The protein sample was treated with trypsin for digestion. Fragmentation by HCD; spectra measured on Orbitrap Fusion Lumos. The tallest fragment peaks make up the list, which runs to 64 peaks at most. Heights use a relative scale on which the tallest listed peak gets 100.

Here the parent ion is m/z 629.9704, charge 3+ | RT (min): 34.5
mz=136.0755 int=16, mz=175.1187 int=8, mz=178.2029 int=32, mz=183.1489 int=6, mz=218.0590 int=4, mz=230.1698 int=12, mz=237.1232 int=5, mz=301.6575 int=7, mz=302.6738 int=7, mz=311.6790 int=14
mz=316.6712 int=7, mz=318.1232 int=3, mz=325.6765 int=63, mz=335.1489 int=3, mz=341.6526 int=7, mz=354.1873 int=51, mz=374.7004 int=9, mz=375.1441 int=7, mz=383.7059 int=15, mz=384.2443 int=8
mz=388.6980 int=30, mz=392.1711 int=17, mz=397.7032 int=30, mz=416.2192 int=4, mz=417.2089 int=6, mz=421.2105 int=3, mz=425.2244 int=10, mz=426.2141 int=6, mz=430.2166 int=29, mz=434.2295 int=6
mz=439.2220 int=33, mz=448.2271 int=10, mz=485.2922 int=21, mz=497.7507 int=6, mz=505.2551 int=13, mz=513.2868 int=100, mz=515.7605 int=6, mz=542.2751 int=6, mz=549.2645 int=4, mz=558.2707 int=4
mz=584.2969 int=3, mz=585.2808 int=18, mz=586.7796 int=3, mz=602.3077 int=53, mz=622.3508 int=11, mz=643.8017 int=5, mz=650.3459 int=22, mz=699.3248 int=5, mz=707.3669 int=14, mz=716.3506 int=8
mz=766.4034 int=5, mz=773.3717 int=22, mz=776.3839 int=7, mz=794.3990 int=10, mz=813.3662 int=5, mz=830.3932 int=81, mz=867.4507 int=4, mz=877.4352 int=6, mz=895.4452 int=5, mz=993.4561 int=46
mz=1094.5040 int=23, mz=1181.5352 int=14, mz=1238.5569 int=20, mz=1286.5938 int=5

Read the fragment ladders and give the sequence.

Neutral precursor mass: 1886.889 Da, from m/z 629.9704 at charge 3+.

For the y series, read from the C-terminus and start from water plus a proton (19.018):
y1 175.1187: +156.1009 = R
y2 335.1489: +160.0302 = C(+57.02)
y3 392.1711: +57.0222 = G
y4 505.2551: +113.0840 = L/I
y5 602.3077: +97.0526 = P
y6 716.3506: +114.0429 = N
y7 773.3717: +57.0211 = G
y8 830.3932: +57.0215 = G
y9 993.4561: +163.0629 = Y
y10 1094.5040: +101.0479 = T
y11 1181.5352: +87.0312 = S
y12 1238.5569: +57.0217 = G
MH+ minus the last y ion: 649.34 = residues not identified by this step

b fragments, read from the N-terminus, starting with one proton (1.007):
b2 384.2443: +383.2370 = a mass that would fit G + P, after taking off the terminal +229.16
b3 513.2868: +129.0425 = E
b4 650.3459: +137.0591 = H
b5 707.3669: +57.0210 = G
b6 794.3990: +87.0321 = S
b7 895.4452: +101.0462 = T
b? 1286.5938: +391.1486 = residues not identified by this step

Result: <gap 383.2370>EHGSTYGGNPLGC[Carbamidomethyl]R, incomplete where a mass is shown. L = Leu or Ile.

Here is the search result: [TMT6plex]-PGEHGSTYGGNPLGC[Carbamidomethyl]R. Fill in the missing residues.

The gap of 383.2370 is [TMT6plex]-PG, calculated 383.237.
The peptide's calculated mass is 1886.890 Da.

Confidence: 99%
Interpreted peaks: y1 at 175.1187; y2 at 335.1489; y3 at 392.1711; y4 at 505.2551; y5 at 602.3077; y5++ at 301.6575; y6 at 716.3506; y7 at 773.3717; y8 at 830.3932; y9 at 993.4561; y10 at 1094.5040; y11 at 1181.5352; y12 at 1238.5569; b2 at 384.2443; b3 at 513.2868; b4 at 650.3459; b4++ at 325.6765; b5 at 707.3669; b5++ at 354.1873; b6 at 794.3990; b6++ at 397.7032; b7 at 895.4452; b7++ at 448.2271; b9++ at 558.2707; b10++ at 586.7796; b11 at 1286.5938; b11++ at 643.8017; y2-NH3 at 318.1232; y3-NH3 at 375.1441; y5-NH3 at 585.2808; y6-NH3 at 699.3248; y8-NH3 at 813.3662; b4-H2O++ at 316.6712; b6-H2O at 776.3839; b6-H2O++ at 388.6980; b7-H2O at 877.4352; b7-H2O++ at 439.2220; b9-H2O++ at 549.2645; a3 at 485.2922; a4 at 622.3508; a6 at 766.4034; a7 at 867.4507; int. GC[Carbamidomethyl] at 218.0590; imm. Y at 136.0755; intact tag at 230.1698